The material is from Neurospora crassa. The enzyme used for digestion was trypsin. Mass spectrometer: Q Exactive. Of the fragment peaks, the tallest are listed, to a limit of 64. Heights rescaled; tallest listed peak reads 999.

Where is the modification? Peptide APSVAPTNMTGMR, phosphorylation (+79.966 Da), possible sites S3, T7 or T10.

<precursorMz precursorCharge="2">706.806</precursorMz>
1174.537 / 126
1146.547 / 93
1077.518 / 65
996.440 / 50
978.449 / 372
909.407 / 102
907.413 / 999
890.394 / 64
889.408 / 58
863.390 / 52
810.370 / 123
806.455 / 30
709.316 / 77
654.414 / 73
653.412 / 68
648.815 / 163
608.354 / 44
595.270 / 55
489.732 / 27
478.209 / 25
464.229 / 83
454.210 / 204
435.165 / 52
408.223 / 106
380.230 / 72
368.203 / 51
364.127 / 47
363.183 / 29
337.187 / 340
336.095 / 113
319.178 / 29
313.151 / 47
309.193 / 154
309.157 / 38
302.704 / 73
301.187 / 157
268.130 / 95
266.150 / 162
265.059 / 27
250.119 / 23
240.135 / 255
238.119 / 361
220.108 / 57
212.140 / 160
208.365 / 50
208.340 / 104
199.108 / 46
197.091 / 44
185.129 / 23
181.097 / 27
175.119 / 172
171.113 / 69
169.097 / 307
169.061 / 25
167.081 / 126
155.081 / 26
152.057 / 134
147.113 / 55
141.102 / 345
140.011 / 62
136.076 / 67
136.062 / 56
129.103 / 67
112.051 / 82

The modification resides on S3; written in full, APS[Phospho]VAPTNMTGMR. Judged by y8²⁺ at 454.210, y8 at 907.413 and y9 at 978.449, the fit is to S3 and not to T7. Evidence: y8²⁺ at 454.210, y8 at 907.413 and y9 at 978.449. Fits S3. Does not fit T10.

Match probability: 0.99
Peak annotations: a2 141.102; b2 169.097; internal VA 171.113; y1 175.119; internal PT-H2O 181.097; internal PT 199.108; b3-H3PO4 238.119; internal PS[Phospho] 265.059; internal PTN 313.151; b3 336.095; b4-H3PO4 337.187; y3 363.183; internal PS[Phospho]V 364.127; b5-H3PO4 408.223; b4 435.165; y8²⁺ 454.210; y4 464.229; y9²⁺ 489.732; y5 595.270; y6 709.316; y8-H2O 889.408; y8-NH3 890.394; y8 907.413; y9 978.449; y10 1077.518; y11-H3PO4 1146.547